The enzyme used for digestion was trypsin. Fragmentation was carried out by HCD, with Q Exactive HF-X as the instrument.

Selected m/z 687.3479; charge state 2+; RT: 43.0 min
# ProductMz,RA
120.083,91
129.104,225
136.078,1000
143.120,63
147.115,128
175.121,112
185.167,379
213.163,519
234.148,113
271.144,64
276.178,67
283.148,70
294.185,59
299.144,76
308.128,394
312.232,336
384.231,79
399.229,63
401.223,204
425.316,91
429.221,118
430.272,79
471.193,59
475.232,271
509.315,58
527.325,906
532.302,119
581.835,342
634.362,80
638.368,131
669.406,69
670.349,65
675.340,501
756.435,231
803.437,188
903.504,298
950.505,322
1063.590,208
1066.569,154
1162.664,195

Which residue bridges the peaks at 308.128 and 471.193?
Observed 163.065, residue mass 163.063, matched to tyrosine (Y).

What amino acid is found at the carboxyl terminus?
That is lysine (K).

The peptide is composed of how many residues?
Its length is 12 residues.

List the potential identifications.
SGYYFTQPPVSK
Match confidence: high, 99%

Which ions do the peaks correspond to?
147.12 [y1], 234.15 [y2], 430.27 [y4], 527.33 [y5], 756.44 [y7], 903.50 [y8], 1066.57 [y9], 308.13 [b3], 471.19 [b4], 129.10 [y1-H2O], 509.32 [y5-H2O], 294.19 [internal-PPV], 120.08 [immonium F], 136.08 [immonium Y]
Probable co-eluting peptide: VIVLFKPSSQEK (2+, m/z 687.91): 213.16 [b2], 312.23 [b3], 425.32 [b4], 675.34 [y6], 803.44 [y7], 950.51 [y8], 1063.59 [y9], 1162.66 [y10]